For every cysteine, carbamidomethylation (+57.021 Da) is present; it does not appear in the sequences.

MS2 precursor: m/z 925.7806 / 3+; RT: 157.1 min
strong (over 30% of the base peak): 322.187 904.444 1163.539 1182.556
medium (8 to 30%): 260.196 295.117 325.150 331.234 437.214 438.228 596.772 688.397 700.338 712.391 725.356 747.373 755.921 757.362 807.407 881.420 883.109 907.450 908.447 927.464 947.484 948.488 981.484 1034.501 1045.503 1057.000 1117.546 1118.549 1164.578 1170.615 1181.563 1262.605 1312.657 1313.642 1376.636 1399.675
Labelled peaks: y2 at 260.196, int. LAH at 322.187, y3 at 331.234, int. AHVE at 437.214, b10 2+ at 596.772, y13 2+ at 700.338, b6 at 712.391, b13 2+ at 757.362, precursor-CH4SO 3+ at 904.444, y10 at 1034.501, b9 at 1045.503, b19-NH3 2+ at 1057.000, y11 at 1163.539, y12 at 1262.605, b12-CH4SO at 1312.657, b12 at 1376.636, y13 at 1399.675
Assignment: RLEEALM[Oxidation]ADM[Oxidation]LAHVEETASEGEALK, probability 90%
Modifications: oxidation on M7 and oxidation on M10 | Theoretical neutral mass: 2774.3103 Da | Mass error: +3.5 ppm | Intensity explained: 53% | Protein match: Methyl-CpG-binding domain protein 3b isoform X1 (mbd3b, A0AC58IDT6) | Protein positions: 242-266

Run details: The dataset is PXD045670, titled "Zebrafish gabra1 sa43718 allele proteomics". Sample: Danio rerio. Proteomics of whole brain homogenates from zebrafish larvae carrying the gabra1 sa43718 nonsense allele compared with wildtype siblings. Pools of nine brains per genotype with two biological replicates were analysed to find proteins with abnormal expression after loss of gabra1 function. Sample conditions: material: whole brain homogenate. Proteolysis: trypsin. Instrument used: Q Exactive.